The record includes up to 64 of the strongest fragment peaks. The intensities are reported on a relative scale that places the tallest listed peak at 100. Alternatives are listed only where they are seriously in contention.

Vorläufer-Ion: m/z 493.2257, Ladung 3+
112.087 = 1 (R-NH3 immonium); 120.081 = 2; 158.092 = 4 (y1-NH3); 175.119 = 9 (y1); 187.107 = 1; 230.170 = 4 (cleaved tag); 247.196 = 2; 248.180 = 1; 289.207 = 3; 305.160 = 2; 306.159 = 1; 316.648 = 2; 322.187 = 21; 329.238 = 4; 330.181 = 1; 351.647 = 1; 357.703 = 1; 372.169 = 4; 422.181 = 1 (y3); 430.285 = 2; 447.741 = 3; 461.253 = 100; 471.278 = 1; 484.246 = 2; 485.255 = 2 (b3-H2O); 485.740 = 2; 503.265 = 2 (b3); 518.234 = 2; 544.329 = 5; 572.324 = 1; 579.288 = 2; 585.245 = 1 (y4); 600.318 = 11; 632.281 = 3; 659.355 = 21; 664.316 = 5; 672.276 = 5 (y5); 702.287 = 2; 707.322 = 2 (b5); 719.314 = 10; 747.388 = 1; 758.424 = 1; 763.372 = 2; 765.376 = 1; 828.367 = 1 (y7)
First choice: [TMT6plex]-DASM[Oxidation]GVSYC[Carbamidomethyl]SR, probable, 90%
Modified residues: a TMT 6/10/11-plex tag on the N-terminus, oxidation on M4 and carbamidomethylation on C9
Molecular formula: C56[13C]4H97N16[15N]O22S2
Theoretical neutral mass: 1476.6540 Da
Matched intensity: 12%
Source protein: CoB--CoM heterodisulfide reductase iron-sulfur subunit A family protein (DQK91_16370, A0A6P1ZHA7)
Measured neutral mass: 1476.655 Da
Residues whose order the peaks leave open: D1-S3, C9-S10

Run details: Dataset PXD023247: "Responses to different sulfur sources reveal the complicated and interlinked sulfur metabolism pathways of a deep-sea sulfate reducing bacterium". The sample derives from Oceanidesulfovibrio marinus. Peptides were produced with trypsin as the protease. Fragmentation by HCD; spectra measured on Q Exactive Plus.